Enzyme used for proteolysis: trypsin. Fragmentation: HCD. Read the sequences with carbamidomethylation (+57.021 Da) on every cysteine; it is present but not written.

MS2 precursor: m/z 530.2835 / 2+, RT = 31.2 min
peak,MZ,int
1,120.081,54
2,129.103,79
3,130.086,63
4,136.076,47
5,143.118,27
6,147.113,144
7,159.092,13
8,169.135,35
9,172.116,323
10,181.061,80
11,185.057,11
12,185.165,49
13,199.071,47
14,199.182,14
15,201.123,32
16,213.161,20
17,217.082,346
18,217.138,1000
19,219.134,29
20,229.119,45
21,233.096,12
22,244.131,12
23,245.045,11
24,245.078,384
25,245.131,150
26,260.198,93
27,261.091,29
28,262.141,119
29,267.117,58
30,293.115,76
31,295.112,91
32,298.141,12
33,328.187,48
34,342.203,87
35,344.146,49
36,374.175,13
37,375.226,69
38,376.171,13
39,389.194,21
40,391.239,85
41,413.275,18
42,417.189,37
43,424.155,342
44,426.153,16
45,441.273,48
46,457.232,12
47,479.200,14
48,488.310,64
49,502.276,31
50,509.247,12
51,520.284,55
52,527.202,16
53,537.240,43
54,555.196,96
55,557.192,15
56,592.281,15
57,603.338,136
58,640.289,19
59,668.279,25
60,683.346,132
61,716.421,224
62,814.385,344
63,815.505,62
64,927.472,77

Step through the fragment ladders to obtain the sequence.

From precursor m/z 530.2835 and charge 2+, the neutral mass comes to 1058.552 Da.

y series, C-terminal end first, starting from the mass of water plus a proton (19.018):
y1 147.113: +128.095 = K
y2 262.141: +115.028 = D
y3 375.226: +113.085 = L/I
y4 488.310: +113.084 = L/I
y5 603.338: +115.028 = D
y6 716.421: +113.083 = L/I
Subtracting the last y ion from MH+: 343.14 = a stretch of undetermined residues

Stepping through the b ions from the N-terminus, beginning from a proton (1.007):
b2 245.078: +244.071 = a gap (could be D + E, or M(+15.99) + P, in either order)
b3 344.146: +99.068 = V
b4 457.232: +113.086 = L/I

So far the sequence reads (244.071 Da)VLDLLDK, with masses in place of the unread parts. L = Leu or Ile.

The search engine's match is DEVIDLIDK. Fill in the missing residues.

244.071 Da is DE, whose residues add up to 244.070.
Peptide mass: 1058.550 Da (calculated).

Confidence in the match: secure
Peak identities: {"147.113": "y1 +K", "262.141": "y2 +D", "375.226": "y3 +I", "488.310": "y4 +L", "603.338": "y5 +D", "716.421": "y6 +I", "245.078": "b2 +DE", "344.146": "b3 +V", "457.232": "b4 +I", "129.103": "y1-H2O", "130.086": "y1-NH3", "244.131": "y2-H2O", "217.082": "a2", "328.187": "VID internal", "342.203": "EVI internal", "441.273": "VIDL internal"}
Probably co-isolated: MIMYEMIK [z=2] - b2 245.131, y2 260.198, b3 376.171, y3 391.239, y4 520.284, b5 668.279, y5 683.346, y6 814.385, y7 927.472